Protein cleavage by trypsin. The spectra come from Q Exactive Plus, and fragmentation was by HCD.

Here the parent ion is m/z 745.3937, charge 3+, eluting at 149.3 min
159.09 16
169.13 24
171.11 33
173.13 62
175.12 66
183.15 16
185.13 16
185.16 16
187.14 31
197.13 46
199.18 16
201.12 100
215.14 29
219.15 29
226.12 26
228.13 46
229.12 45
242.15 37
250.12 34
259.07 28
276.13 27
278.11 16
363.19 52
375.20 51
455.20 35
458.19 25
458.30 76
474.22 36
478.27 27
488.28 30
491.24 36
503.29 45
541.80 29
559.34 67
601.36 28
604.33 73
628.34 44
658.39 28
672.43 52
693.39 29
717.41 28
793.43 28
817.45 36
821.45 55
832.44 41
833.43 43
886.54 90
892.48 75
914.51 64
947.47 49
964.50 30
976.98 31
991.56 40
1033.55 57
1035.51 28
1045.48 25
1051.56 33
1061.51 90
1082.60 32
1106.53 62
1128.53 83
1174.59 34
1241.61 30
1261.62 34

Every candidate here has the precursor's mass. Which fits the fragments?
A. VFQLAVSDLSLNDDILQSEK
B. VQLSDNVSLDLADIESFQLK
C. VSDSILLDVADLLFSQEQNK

A, namely VFQLAVSDLSLNDDILQSEK.

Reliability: almost certain, 99%
Marked peaks: 363.19: y3 | 491.24: y4 | 604.33: y5 | 717.41: y6 | 832.44: y7 | 947.47: y8 | 1061.51: y9 | 1174.59: y10 | 1261.62: y11 | 375.20: b3 | 488.28: b4 | 658.39: b6 | 474.22: y4-NH3 | 219.15: a2 | 458.19: internal LNDD | 833.43: y7 isotope